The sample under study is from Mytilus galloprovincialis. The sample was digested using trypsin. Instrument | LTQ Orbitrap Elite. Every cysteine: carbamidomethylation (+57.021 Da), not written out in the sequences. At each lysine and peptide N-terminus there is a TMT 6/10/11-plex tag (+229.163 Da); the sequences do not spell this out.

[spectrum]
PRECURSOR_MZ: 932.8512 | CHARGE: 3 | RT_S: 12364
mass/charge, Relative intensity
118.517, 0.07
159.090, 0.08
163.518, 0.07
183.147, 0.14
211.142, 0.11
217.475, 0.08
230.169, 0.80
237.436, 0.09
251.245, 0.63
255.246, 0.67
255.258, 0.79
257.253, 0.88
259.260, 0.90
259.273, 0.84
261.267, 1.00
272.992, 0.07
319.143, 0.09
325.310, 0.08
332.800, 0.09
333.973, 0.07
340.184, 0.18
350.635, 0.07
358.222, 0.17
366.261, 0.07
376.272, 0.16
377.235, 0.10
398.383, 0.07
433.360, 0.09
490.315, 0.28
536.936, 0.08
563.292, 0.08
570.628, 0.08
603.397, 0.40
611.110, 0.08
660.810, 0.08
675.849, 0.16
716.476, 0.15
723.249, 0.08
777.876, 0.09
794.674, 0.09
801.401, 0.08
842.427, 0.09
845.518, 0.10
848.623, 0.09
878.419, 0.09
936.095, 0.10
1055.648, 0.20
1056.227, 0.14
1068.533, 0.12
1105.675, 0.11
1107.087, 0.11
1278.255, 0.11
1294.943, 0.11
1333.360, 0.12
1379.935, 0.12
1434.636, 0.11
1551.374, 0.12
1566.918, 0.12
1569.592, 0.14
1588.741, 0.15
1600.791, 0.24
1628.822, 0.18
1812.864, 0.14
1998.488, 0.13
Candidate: FGEWEKDMFIPIELLNK - confident, 99%
Formula: C124[13C]12H209N24[15N]3O33S | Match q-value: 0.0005 | From protein: CD109 antigen (MGAL_10B009140, A0A8B6GYA0) | Protein positions: 1088-1104 | Protein's organism: Mytilus galloprovincialis
Peak assignments: 376.272 y(1) | 490.315 y(2) | 603.397 y(3) | 716.476 y(4) | 845.518 y(5) | 1055.648 y(7) | 377.235 b(1) | 563.292 b(3) | 878.419 b(5) | 675.849 b(7)++ | 1628.822 b(9) | 159.090 imm(W) | 230.169 tag ion